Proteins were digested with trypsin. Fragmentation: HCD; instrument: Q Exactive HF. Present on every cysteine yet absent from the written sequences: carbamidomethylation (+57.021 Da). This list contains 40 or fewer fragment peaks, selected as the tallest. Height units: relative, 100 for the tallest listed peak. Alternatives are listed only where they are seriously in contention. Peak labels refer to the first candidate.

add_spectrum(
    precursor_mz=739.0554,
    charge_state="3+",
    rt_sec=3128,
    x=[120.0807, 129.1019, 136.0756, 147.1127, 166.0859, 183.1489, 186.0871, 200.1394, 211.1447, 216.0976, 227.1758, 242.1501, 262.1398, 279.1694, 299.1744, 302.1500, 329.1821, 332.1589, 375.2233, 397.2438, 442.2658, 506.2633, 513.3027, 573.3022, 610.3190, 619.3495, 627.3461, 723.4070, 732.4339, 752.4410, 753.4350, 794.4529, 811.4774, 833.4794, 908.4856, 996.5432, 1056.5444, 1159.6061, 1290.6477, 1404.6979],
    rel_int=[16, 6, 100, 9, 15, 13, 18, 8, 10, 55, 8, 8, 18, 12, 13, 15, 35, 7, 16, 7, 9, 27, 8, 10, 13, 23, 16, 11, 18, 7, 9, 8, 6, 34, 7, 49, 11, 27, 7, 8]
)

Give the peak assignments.
147.1127 = y1, 262.1398 = y2, 375.2233 = y3, 506.2633 = y4, 619.3495 = y5, 732.4339 = y6, 833.4794 = y7, 996.5432 = y8, 1159.6061 = y9, 1290.6477 = y10, 1404.6979 = y11, 216.0976 = b2, 329.1821 = b3, 442.2658 = b4, 513.3027 = b5, 627.3461 = b6, 1056.5444 = b10, 129.1019 = y1-H2O, 610.3190 = b6-NH3, 723.4070 = b7-NH3, 908.4856 = b9-NH3, 186.0871 = internal AN, 227.1758 = internal LI, 136.0756 = Imm-Y

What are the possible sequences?
TNLIANIANMYYTLLMLDK
Confidence in the match: high, 99%
Alternative assignments: none close